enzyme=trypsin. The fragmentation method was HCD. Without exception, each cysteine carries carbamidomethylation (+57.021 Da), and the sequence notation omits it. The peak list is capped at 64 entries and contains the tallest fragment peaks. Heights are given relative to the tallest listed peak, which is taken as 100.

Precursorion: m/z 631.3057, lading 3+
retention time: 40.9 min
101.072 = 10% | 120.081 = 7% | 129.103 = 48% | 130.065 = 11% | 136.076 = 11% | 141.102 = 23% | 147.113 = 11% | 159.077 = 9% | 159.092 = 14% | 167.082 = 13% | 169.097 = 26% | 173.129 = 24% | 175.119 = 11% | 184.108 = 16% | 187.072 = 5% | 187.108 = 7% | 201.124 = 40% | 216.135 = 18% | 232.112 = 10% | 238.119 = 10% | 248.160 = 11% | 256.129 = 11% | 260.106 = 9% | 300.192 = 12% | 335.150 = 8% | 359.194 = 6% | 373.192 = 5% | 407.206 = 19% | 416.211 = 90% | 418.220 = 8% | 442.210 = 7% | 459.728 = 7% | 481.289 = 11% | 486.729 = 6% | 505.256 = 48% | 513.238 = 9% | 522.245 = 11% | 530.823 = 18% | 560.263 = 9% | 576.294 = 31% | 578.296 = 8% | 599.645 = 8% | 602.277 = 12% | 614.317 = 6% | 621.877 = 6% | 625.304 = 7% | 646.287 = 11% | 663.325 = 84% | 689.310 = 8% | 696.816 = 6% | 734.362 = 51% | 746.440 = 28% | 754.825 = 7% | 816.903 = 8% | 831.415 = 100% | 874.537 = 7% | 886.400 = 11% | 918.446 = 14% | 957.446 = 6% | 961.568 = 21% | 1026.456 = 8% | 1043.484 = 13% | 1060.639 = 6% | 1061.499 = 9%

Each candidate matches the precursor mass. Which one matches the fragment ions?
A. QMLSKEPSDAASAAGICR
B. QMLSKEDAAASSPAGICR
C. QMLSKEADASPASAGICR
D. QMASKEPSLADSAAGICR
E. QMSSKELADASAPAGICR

The peptide is QMLSKEADASPASAGICR (C).

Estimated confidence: almost certain
Peak assignments:
  101.072 a1
  141.102 internal-PA-CO
  159.077 internal-AS
  169.097 internal-PA
  173.129 internal-LS-CO
  175.119 y1
  187.072 internal-AD
  201.124 internal-LS
  216.135 internal-SK
  232.112 a2
  238.119 internal-ASP-H2O
  256.129 internal-ASP
  260.106 b2
  335.150 y2
  373.192 b3
  407.206 y8-H2O^2+
  416.211 y8^2+
  442.210 b4-H2O
  459.728 y9^2+
  486.729 y10-NH3^2+
  505.256 y4
  522.245 b10-H2O^2+
  576.294 y5
  625.304 precursor-H2O^3+
  663.325 y6
  734.362 y7
  816.903 y16^2+
  831.415 y8
  886.400 b8-NH3
  918.446 y9
  1043.484 b10-H2O
  1061.499 b10